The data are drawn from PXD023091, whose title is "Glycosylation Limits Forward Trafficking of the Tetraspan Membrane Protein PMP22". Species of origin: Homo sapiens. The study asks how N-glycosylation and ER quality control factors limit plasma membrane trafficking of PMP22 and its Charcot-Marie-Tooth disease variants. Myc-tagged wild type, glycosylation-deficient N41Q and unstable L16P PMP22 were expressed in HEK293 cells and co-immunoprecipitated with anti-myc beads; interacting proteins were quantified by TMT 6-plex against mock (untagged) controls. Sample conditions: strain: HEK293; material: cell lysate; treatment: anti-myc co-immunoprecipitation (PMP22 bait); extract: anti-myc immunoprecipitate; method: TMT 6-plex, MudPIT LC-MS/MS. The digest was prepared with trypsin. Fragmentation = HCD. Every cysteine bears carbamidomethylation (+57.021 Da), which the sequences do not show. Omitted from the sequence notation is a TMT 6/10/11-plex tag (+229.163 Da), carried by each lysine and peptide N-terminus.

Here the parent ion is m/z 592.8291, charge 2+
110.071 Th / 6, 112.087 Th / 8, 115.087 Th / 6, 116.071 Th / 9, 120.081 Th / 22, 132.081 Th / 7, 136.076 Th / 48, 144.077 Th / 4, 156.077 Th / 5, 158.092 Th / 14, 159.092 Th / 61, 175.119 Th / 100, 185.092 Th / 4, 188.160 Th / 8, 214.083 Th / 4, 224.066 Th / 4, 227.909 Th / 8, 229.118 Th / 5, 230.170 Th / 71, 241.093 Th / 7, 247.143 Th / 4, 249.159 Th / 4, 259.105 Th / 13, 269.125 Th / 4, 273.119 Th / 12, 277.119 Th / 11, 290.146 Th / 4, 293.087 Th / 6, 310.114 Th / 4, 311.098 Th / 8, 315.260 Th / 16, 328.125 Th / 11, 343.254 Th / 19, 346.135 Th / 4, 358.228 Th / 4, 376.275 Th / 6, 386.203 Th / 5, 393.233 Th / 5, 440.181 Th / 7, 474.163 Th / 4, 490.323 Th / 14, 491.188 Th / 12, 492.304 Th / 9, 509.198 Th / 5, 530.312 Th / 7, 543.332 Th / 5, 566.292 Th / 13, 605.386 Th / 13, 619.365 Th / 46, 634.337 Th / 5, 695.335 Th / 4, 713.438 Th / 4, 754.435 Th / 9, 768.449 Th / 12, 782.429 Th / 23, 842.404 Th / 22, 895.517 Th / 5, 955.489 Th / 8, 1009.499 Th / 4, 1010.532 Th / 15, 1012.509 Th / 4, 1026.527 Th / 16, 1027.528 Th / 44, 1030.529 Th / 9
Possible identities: {"IFEYIDR": "95%", "IFEYLDR": "5%"}
Chemical formula: C53[13C]4H86N11[15N]O15 | Theoretical neutral mass: 1183.6440 Da | Matched intensity: 57% | Bonds covered: 6 of 6 | Order taken from the database: none
Assignments for the leading candidate: imm R-NH3 112.087; imm F 120.081; imm Y 136.076; y(1)-NH3 158.092; y(1) 175.119; internal-ID 229.118; tag ion 230.170; y(2)-NH3 273.119; internal-FE 277.119; y(2) 290.146; a(1) 315.260; b(1) 343.254; y(3)-NH3 386.203; internal-FEY 440.181; b(2) 490.323; y(4) 566.292; b(3) 619.365; y(5) 695.335; a(4) 754.435; b(4) 782.429; y(6) 842.404; b(5) 895.517; b(6) 1010.532